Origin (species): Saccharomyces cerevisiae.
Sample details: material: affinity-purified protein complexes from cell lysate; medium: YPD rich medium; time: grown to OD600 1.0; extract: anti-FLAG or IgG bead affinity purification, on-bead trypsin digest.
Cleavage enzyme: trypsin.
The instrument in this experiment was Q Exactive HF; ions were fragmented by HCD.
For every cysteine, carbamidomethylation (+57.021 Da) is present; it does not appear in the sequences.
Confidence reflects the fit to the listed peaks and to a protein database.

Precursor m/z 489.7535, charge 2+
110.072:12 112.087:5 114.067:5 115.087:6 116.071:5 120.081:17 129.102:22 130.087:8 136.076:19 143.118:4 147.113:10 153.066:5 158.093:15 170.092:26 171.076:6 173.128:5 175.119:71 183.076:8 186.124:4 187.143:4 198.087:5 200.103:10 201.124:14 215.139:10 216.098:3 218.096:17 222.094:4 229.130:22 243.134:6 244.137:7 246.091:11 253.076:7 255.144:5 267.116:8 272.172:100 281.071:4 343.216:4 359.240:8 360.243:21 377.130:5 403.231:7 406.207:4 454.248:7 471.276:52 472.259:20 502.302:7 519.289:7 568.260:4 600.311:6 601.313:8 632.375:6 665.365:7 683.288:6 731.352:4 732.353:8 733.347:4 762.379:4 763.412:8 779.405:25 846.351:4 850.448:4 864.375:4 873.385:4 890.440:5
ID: AQNYVIDR
Estimated confidence: 0.99
Chemical formula: C42H67N13O14 | Calculated monoisotopic mass: 977.4930 Da | Precursor error: -0.6 ppm | Share of listed intensity explained: 25% | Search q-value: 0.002 | Source protein: Maintenance of telomere capping protein 1 (MTC1, P47018) | Species: Saccharomyces cerevisiae | Order not fixed by the main ion series: A1-Q2, I6-D7
What each peak is: 175.119 y1 | 403.231 y3 | 502.302 y4 | 665.365 y5 | 779.405 y6 | 200.103 b2 | 158.093 y1-NH3 | 762.379 y6-NH3 | 890.440 y7-NH3 | 183.076 b2-NH3 | 112.087 R-NH3 immonium | 136.076 Y immonium